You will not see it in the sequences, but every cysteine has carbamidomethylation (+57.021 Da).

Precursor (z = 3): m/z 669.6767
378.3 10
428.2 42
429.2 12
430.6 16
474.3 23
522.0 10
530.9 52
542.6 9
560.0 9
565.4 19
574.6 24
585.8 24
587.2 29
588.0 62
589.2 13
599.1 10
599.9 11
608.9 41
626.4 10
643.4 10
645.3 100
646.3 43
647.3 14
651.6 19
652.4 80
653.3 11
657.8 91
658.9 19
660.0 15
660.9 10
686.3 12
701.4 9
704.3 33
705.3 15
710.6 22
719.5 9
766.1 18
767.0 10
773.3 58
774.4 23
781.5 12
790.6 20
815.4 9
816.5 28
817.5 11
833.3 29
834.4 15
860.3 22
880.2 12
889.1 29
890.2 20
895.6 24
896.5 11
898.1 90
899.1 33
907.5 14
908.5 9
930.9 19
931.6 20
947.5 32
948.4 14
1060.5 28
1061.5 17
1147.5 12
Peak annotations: y4 = 428.2, y6 +GC = 645.3, y7 +Q = 773.3, y8 +S = 860.3, y9 +S = 947.5, y9 2+ = 474.3, y11 2+ +GK(ac) = 588.0, y12 2+ +E = 652.4, y14 2+ +GK(ac) = 766.1, y15 2+ +T = 816.5, y16 2+ +Y = 898.1, b6 = 704.3, b7 +E = 833.3, b9 +GK(ac) = 1060.5, b9 2+ = 530.9, b10 +S = 1147.5, b13 2+ +SQG = 710.6, b14 2+ +C = 790.6, b16 2+ +PI = 895.6, b17 2+ +A = 930.9, b6-H2O = 686.3, b7-H2O = 815.4, b10-H2O 2+ = 565.4, b11-H2O 2+ = 608.9, b13-H2O 2+ = 701.4, y4 isotope = 429.2, y6 isotope = 646.3, b6 isotope = 705.3, y7 isotope = 774.4, b7 isotope = 834.4, y9 isotope = 948.4, b9 isotope = 1061.5
Proposed peptides:
#1 VIYTGK(ac)EGK(ac)SSQGCPIAK, fairly high
Formula: C87H143N23O29S
Theoretical neutral mass: 2006.0143 Da
Cleavages seen: 13 of 17
From protein: Methylcytosine dioxygenase TET2 (TET2, Q6N021)
Protein positions: 1180-1197
Taxon: Homo sapiens
Measured neutral mass: 2006.008 Da

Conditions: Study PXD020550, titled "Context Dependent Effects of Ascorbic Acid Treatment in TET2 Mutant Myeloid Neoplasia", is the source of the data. This sample is of Homo sapiens origin. The protein sample was treated with trypsin for digestion. Note that the data were acquired on LTQ Orbitrap Elite with CID fragmentation. MS2 resolution: low (0.5 m/z tolerance).